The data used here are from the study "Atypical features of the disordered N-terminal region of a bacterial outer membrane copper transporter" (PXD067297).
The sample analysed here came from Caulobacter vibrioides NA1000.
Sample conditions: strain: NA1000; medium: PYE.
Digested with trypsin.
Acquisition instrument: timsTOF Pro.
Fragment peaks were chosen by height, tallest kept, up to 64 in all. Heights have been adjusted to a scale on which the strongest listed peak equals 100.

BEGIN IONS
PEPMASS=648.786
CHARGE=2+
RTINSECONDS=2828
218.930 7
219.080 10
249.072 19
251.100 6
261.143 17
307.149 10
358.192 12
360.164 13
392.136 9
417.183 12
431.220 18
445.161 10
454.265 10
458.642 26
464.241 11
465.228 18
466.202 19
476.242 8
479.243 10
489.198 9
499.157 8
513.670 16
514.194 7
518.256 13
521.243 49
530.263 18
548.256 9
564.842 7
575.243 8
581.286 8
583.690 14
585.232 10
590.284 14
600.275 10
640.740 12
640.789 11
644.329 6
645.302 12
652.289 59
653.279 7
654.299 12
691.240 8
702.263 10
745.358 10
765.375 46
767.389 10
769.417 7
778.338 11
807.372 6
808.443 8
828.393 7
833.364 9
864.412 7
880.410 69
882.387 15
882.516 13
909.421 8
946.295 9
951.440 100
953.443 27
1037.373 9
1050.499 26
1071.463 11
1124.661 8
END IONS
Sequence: DMVADLMGSAMR (0.99)
Modified residues: none
Formula: C51H89N15O18S3
Monoisotopic mass: 1295.5672 Da
Intensity explained: 41%
Cleavages seen: 7 of 11
From protein: Photosensory histidine protein kinase LovK (lovK, A0A0H3C379)
Location: 243-254
Species: Caulobacter vibrioides
Measured neutral mass: 1295.557 Da
Annotation: y9 951.44, y8 880.41, y6 652.29, y5 521.24, y7 765.38, y10 1050.50, y3-NH3 360.16, b4 417.18, b6 645.30, a2 219.08, b8 833.36, b5-H2O 514.19